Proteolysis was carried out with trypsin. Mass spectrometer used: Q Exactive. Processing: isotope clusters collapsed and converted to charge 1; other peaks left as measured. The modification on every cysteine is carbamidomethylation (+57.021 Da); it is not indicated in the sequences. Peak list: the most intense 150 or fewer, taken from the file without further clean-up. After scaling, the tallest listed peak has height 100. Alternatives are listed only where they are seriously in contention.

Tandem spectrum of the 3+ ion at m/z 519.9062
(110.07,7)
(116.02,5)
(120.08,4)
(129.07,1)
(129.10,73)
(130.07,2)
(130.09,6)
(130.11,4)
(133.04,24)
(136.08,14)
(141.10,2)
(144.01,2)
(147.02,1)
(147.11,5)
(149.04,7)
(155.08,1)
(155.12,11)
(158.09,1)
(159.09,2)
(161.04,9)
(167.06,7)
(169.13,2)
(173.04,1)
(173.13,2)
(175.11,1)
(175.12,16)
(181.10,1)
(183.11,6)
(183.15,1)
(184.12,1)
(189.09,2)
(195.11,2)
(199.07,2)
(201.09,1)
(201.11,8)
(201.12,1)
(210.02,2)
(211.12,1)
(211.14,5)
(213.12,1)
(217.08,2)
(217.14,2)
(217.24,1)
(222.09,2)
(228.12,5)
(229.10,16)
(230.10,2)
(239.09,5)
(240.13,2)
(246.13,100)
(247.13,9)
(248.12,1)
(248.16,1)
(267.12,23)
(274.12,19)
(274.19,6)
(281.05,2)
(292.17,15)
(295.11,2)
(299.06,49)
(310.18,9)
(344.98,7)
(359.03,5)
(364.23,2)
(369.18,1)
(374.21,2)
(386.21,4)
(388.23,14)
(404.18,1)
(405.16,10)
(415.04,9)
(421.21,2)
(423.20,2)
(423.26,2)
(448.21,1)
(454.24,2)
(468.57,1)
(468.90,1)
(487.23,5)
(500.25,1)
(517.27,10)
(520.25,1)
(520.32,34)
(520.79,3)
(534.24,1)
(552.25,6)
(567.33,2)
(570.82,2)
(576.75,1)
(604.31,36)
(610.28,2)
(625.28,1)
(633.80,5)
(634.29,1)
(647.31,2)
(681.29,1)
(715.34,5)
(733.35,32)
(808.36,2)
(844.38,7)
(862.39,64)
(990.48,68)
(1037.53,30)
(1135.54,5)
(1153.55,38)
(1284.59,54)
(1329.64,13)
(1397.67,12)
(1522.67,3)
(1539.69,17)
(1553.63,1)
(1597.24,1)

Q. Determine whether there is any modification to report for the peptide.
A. No, none.

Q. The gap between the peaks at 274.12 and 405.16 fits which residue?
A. For a gap of 131.04, the match is methionine (M), with residue mass 131.04.

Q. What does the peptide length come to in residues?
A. 12 residues in total.

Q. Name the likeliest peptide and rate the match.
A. CLMYKEESENVR
Reliability: 0.99

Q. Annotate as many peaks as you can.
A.
175.12 y1
274.19 y2
388.23 y3
517.27 y4
604.31 y5
733.35 y6
862.39 y7
990.48 y8
1153.55 y9
1284.59 y10
1397.67 y11
274.12 b2
405.16 b3
158.09 y1-NH3
500.25 y4-NH3
715.34 y6-H2O
844.38 y7-H2O
487.23 y8-NH3^2+
1135.54 y9-H2O
633.80 y10-H2O^2+
634.29 y10-NH3^2+
404.18 b6-H2O^2+
133.04 a1
246.13 a2
189.09 internal ES-CO
199.07 internal ES-H2O
217.08 internal ES
267.12 internal MY-CO
292.17 internal YK
295.11 internal MY
421.21 internal YKE
552.25 internal MYKE
136.08 Imm-Y
247.13 a2 13C

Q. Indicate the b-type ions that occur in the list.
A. b2 and b3.

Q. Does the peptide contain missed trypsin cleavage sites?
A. 1 (after K5).

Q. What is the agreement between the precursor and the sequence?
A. The calculated m/z comes out at 519.9060, for an error of +0.3 ppm.